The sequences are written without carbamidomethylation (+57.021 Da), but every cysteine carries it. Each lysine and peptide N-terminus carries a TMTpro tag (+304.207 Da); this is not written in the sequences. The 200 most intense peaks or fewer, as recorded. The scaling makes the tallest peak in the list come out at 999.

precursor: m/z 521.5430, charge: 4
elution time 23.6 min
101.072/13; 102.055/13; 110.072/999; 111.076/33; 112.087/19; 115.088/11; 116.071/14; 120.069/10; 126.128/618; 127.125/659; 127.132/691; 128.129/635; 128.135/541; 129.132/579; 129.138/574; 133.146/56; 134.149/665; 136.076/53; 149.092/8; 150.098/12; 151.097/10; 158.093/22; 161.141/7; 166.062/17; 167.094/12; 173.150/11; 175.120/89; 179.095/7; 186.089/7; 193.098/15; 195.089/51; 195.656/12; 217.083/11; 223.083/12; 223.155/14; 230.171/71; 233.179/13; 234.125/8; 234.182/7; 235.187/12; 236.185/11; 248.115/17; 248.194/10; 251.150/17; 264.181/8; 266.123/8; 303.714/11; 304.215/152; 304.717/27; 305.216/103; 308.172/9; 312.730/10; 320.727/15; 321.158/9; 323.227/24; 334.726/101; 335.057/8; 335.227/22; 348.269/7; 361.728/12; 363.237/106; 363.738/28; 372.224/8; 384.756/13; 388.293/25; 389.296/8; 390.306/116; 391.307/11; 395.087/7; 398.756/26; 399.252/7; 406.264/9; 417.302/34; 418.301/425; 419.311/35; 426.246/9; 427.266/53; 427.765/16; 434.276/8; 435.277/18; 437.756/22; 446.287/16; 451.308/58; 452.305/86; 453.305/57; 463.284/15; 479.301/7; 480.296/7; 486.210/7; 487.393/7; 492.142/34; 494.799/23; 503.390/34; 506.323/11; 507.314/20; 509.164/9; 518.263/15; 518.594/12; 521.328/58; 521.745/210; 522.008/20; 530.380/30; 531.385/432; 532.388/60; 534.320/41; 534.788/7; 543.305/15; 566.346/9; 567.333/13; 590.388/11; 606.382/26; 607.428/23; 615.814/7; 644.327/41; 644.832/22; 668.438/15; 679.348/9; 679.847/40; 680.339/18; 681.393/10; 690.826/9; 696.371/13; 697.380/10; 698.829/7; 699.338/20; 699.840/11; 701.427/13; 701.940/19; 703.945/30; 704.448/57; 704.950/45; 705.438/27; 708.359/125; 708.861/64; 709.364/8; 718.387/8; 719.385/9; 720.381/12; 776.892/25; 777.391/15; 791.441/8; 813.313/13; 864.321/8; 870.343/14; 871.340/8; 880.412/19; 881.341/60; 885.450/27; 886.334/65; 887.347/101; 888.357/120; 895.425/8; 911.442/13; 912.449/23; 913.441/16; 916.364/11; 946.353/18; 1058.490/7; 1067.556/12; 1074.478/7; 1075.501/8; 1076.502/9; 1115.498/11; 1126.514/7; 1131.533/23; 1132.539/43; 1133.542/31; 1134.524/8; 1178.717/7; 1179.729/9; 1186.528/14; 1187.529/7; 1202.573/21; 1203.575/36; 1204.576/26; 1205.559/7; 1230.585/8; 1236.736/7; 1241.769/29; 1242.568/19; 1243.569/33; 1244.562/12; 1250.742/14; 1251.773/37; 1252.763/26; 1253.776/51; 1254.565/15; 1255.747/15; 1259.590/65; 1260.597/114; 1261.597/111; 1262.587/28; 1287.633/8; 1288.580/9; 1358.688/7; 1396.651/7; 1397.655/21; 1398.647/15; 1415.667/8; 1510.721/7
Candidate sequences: {"IIHGAGYSEEDKR": "very strong"}
Modifications: only the fixed ones; Formula: C79[13C]14H149N21[15N]4O28; Monoisotopic mass: 2082.1355 Da; Intensity explained: 73%; Backbone bonds with an ion: 10 of 12; Protein: Guanine nucleotide-binding protein subunit alpha-11 (Gna11, P21278); Protein's organism: Mus musculus; Measured neutral mass: 2082.143 Da; Order taken from the database: Y7-E9
Assignments:
* 102.06 = imm E
* 110.07 = imm H
* 111.08 = imm H iso1
* 112.09 = imm R-NH3
* 126.13 = reporter
* 127.13 = reporter
* 127.13 = reporter
* 128.13 = reporter
* 128.14 = reporter
* 129.13 = reporter
* 129.14 = reporter
* 133.15 = reporter
* 134.15 = reporter
* 136.08 = imm Y
* 158.09 = y1-NH3
* 167.09 = internal HG-CO
* 175.12 = y1
* 186.09 = internal GAG
* 195.09 = internal HG
* 217.08 = internal SE
* 223.16 = internal IH-CO
* 251.15 = internal IH
* 304.22 = y2^2
* 304.72 = y2^2 iso1
* 305.22 = intact tag
* 308.17 = internal IHG
* 334.73 = b3^2
* 335.23 = b3^2 iso1
* 361.73 = y3^2
* 363.24 = b4^2
* 363.74 = b4^2 iso1
* 390.31 = a1
* 391.31 = a1 iso1
* 398.76 = b5^2
* 418.30 = b1
* 426.25 = y4^2
* 427.27 = b6^2
* 427.77 = b6^2 iso1
* 503.39 = a2
* 518.26 = y11^3
* 518.59 = y11^3 iso1
* 531.39 = b2
* 532.39 = b2 iso1
* 543.31 = b8-H2O^2
* 607.43 = y2
* 615.81 = y7^2
* 644.33 = y8^2
* 644.83 = y8^2 iso1
* 668.44 = b3
* 679.85 = y9^2
* 704.45 = y3-H2O
* 708.36 = y10^2
* 708.86 = y10^2 iso1
* 709.36 = y10^2 iso2
* 776.89 = y11^2
* 777.39 = y11^2 iso1
* 1358.69 = y9

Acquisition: Organism of origin: Mus musculus. Experimental condition: material: medial prefrontal cortex. The protease used was trypsin. MS used: Orbitrap Fusion Lumos.